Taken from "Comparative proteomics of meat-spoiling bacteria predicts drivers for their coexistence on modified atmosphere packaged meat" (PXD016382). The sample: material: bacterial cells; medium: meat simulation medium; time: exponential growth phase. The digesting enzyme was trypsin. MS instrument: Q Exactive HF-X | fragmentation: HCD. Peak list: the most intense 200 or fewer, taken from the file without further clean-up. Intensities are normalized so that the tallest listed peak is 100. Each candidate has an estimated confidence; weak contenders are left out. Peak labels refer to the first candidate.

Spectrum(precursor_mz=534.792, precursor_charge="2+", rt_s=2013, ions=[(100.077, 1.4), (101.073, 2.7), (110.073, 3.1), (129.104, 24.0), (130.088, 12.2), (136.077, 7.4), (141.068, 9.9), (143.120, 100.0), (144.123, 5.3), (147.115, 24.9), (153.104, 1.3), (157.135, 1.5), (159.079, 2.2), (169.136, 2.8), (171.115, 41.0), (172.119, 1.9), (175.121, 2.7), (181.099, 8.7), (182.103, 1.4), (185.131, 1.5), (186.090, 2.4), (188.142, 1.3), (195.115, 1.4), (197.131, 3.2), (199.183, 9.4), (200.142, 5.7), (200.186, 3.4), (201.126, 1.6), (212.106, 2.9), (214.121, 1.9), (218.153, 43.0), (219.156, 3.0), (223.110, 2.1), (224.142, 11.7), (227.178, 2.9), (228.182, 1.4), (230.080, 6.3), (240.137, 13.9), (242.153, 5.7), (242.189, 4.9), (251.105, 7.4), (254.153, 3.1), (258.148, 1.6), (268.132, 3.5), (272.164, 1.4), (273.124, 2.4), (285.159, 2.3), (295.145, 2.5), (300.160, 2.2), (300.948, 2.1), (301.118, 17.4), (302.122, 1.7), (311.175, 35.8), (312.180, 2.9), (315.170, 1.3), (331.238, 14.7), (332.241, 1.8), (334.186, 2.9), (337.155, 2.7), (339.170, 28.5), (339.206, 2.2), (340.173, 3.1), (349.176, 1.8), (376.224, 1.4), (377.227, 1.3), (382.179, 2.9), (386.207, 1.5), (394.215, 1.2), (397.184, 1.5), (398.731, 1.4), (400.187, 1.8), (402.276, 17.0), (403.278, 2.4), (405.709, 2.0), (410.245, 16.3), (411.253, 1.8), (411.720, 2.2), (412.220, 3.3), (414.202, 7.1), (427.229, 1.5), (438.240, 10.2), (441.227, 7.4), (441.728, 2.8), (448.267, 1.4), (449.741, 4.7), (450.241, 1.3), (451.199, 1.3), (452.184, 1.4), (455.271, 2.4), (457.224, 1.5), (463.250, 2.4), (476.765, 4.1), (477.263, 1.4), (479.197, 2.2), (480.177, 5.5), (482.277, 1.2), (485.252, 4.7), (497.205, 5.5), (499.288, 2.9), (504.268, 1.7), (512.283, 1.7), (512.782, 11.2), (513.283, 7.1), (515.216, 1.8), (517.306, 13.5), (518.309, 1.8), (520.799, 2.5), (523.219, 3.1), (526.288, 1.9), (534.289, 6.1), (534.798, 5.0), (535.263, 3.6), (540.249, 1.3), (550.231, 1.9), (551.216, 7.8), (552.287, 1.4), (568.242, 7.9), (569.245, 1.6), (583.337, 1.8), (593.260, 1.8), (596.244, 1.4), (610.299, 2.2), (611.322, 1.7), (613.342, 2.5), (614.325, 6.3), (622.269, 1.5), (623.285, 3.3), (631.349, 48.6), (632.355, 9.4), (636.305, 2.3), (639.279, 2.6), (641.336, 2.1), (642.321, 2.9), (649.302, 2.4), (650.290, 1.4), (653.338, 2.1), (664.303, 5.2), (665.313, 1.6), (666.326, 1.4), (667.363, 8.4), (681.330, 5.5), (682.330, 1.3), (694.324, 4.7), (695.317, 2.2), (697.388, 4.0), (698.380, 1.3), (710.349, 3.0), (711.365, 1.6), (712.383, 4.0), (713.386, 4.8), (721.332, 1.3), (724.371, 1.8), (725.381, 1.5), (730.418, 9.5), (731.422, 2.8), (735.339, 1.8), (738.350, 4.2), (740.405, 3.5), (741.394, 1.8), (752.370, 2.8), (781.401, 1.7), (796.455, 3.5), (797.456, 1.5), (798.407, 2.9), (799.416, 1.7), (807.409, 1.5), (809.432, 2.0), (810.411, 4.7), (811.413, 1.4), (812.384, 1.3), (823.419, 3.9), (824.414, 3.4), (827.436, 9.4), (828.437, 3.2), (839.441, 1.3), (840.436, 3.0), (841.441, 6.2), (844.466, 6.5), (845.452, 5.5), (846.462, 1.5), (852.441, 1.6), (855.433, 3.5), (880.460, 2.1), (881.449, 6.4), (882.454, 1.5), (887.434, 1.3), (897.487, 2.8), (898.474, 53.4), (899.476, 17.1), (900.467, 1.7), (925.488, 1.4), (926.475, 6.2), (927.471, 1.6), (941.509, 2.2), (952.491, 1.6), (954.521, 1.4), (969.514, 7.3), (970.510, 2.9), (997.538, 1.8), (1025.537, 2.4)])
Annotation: 147.12 is y1 +K; 218.15 is y2 +A; 331.24 is y3 +I; 402.28 is y4 +A; 517.31 is y5 +D; 631.35 is y6 +N; 730.42 is y7 +V; 827.44 is y8 +N(-nh3); 898.47 is y9 +A; 449.74 is y9++; 997.54 is y10 +V; 171.12 is b2 +AV; 242.15 is b3 +A; 339.17 is b4 +N(-nh3); 438.24 is b5 +V; 552.29 is b6 +N; 738.35 is b8 +DA; 129.10 is y1-H2O; 130.09 is y1-NH3; 200.14 is y2-H2O; 201.13 is y2-NH3; 613.34 is y6-H2O; 614.33 is y6-NH3; 713.39 is y7-NH3; 809.43 is y8-H2O; 810.41 is y8-NH3; 405.71 is y8-NH3++; 880.46 is y9-H2O; 881.45 is y9-NH3; 441.23 is y9-NH3++; 153.10 is b2-H2O; 224.14 is b3-H2O; 649.30 is b7-H2O; 650.29 is b7-NH3; 143.12 is a2; 311.18 is a4; 410.25 is a5; 534.80 is prec++; 157.14 is internal-AI-CO; 185.13 is internal-AI; 214.12 is internal-VN; 230.08 is internal-ND; 268.13 is internal-VAN(-nh3); 300.16 is internal-DAI; 301.12 is internal-NDA; 382.18 is internal-AN(-nh3)VN; 400.19 is internal-VNDA; 414.20 is internal-NDAI; 144.12 is a2 13C; 172.12 is b2 13C; 219.16 is y2 13C; 302.12 is internal-NDA 13C; 312.18 is a4 13C; 332.24 is y3 13C; 340.17 is b4 13C; 403.28 is y4 13C; 411.25 is a5 13C; 441.73 is y9-NH3++ 13C; 450.24 is y9++ 13C; 518.31 is y5 13C; 632.36 is y6 13C; 731.42 is y7 13C; 811.41 is y8-NH3 13C; 828.44 is y8 13C; 882.45 is y9-NH3 13C; 899.48 is y9 13C
What it could be:
1. AVAN(-nh3)VNDAIAK, 75%
2. something unlisted, 25%
Neutral mass: 1067.569 Da